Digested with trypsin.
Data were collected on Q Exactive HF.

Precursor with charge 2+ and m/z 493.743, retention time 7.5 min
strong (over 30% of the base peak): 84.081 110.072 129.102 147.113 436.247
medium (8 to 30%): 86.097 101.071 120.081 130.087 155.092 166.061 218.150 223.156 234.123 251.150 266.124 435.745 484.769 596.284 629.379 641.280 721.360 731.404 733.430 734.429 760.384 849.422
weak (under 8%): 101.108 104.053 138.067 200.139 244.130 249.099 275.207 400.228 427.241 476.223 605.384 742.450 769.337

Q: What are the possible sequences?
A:
1) HQNNFQAK - secure

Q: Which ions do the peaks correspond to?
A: 129.102 y(1)-H2O | 110.072 imm. H | 147.113 y(1) | 84.081 imm. K-NH3 | 130.087 y(1)-NH3 | 218.150 y(2) | 266.124 b(2) | 120.081 imm. F | 721.360 y(6) | 101.071 imm. Q | 849.422 y(7) | 641.280 b(5) | 249.099 b(2)-NH3 | 769.337 b(6) | 101.108 imm. K | 200.139 y(2)-H2O